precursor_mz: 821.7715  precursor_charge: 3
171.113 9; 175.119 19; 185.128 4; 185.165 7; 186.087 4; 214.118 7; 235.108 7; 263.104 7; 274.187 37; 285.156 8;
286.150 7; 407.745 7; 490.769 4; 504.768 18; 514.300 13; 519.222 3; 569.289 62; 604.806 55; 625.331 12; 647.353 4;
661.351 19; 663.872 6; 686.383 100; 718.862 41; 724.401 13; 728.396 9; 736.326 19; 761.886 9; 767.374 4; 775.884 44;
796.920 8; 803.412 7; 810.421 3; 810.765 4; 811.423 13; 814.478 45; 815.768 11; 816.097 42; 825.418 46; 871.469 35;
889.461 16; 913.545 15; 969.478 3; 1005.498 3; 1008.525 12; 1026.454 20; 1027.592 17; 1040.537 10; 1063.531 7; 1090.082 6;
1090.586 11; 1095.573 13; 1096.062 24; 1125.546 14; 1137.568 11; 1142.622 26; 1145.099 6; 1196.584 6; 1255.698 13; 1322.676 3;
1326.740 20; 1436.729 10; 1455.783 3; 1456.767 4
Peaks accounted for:
686.38: y6
569.29: b9 2+
604.81: b10 2+
825.42: b14 2+
814.48: y7
775.88: b13 2+
816.10: precursor-NH3 3+
718.86: b12 2+
274.19: y2
871.47: b7
1142.62: y10
1326.74: y12
661.35: b11 2+
175.12: y1
504.77: b8 2+
1027.59: y9
889.46: b15 2+
913.55: y8
724.40: b6
1255.70: y11
1095.57: b19 2+
514.30: y9 2+
625.33: b5
1008.53: b8
815.77: precursor-H2O 3+
1137.57: b9
1436.73: b12
728.40: y13 2+
796.92: y14 2+
286.15: b2
214.12: internal-NV
407.75: y7 2+
663.87: y12 2+
1145.10: b20 2+
185.13: internal-AL
767.37: b13-NH3 2+
1455.78: y13
Candidate sequences: {"REPIEVFHEALDNVKPSVEVR": "99%"}
PTMs: none
Chemical formula: C109H175N31O34
Error: +0.4 ppm
Bonds covered: 14 of 20
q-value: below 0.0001
Protein match: Small ribosomal subunit protein uS7 (rpsG, A1B022)
Location: 56-76
Neutral mass: 2462.293 Da

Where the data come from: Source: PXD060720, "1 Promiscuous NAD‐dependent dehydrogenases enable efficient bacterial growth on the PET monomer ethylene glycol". Source species: Paracoccus denitrificans SD1. For digestion, trypsin was used. Recorded with HCD fragmentation (instrument: Orbitrap Exploris 480).